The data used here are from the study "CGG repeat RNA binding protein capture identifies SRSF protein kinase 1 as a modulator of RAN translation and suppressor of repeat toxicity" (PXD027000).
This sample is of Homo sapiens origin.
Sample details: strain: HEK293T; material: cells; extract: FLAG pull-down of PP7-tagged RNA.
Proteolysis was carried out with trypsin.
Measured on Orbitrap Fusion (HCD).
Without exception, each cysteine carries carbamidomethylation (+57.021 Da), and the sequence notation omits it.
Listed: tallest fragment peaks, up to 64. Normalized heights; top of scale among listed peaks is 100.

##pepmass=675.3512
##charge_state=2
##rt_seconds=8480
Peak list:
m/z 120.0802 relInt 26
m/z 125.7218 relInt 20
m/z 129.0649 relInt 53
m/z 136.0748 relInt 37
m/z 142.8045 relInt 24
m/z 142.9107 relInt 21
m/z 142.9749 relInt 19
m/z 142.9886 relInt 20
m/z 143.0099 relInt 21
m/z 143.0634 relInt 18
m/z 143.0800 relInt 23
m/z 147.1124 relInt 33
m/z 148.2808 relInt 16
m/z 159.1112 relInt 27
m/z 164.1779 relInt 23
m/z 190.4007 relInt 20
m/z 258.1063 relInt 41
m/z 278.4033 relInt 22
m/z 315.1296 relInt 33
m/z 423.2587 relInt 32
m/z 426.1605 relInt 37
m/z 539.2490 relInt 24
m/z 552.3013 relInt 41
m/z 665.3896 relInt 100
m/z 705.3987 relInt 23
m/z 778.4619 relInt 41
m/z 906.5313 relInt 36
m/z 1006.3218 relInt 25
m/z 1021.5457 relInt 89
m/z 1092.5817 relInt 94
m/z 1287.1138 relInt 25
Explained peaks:
y1 +K 147.1124
y3 +YL 423.2587
y4 +E 552.3013
y5 +I 665.3896
y6 +I 778.4619
y7 +Q 906.5313
y8 +D 1021.5457
y9 +A 1092.5817
b2 +GA 129.0649
b3 +E 258.1063
b5-H2O 426.1605
int(ADQ) 315.1296
Imm-Y 136.0748
Peptide candidates:
- GAEADQIIEYLK 0.99
Molecular formula: C60H96N14O21 | Cleavages seen: 9 of 11 | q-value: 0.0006 | Protein's organism: Homo sapiens | Measured neutral mass: 1348.688 Da | Order taken from the database: G1-A2, Y10-L11